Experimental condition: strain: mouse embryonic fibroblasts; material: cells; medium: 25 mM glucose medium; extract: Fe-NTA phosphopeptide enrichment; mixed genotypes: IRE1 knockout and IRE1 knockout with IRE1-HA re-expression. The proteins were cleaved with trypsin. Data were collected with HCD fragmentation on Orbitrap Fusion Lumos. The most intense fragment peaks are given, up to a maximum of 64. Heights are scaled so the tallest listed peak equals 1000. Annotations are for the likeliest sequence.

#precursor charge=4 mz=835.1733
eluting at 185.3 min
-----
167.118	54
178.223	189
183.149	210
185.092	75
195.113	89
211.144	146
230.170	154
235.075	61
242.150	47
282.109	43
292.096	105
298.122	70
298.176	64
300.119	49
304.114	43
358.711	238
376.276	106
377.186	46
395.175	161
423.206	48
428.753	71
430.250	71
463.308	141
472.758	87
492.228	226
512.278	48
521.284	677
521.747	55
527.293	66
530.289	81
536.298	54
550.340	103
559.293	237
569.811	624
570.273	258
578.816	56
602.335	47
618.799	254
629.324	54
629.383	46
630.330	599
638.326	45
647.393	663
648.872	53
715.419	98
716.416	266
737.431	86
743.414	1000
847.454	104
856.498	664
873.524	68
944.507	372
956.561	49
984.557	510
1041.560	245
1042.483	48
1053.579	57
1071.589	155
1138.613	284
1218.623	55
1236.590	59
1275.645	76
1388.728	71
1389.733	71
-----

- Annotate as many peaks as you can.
  int. PP-CO at 167.12, int. PI-CO at 183.15, int. SP at 185.09, int. PP at 195.11, int. PI at 211.14, whole tag at 230.17, int. SM[+15.9949] at 235.08, int. LQ at 242.15, int. DSP-H2O at 282.11, int. SM[+15.9949]G at 292.10, int. SPI at 298.18, int. DSP at 300.12, int. TDS at 304.11, y5-H3PO4++ at 358.71, y1+ at 376.28, int. PPPM at 423.21, b2+ at 430.25, y2+ at 463.31, y7-H3PO4++ at 472.76, y8-H3PO4++ at 521.28, y7++ at 521.75, y3+ at 550.34, b3+ at 559.29, y9-H3PO4++ at 569.81, y8++ at 570.27, a4+ at 602.34, y9++ at 618.80, y4-H2O+ at 629.38, b4+ at 630.33, y4+ at 647.39, a5+ at 715.42, y5-H3PO4+ at 716.42, b5+ at 743.41, y6-H3PO4+ at 847.45, b6+ at 856.50, y7-H3PO4+ at 944.51, a7+ at 956.56, b7+ at 984.56, y8-H3PO4+ at 1041.56, y7+ at 1042.48, b8-H2O+ at 1053.58, b8+ at 1071.59, y9-H3PO4+ at 1138.61, b9+ at 1218.62, y9+ at 1236.59, b10+ at 1275.65, b11+ at 1388.73, b11+ isotope at 1389.73

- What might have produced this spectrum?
  [+229.1629]-EAEALLQSM[+15.9949]GLTTDSPIVPPPMS[+79.9663]PSSK[+229.1629]
Chance of being right: 0.99

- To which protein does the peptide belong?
  Cytoplasmic dynein 1 intermediate chain 2 (Dync1i2, O88487), residues 59 to 85.

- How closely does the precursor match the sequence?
  The calculated m/z equals 835.1733; accordingly, the error equals 0.0 ppm.

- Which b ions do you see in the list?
  b2, b3, b4, b5, b6, b7, b8, b9, b10 and b11.

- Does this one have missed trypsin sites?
  No site was missed.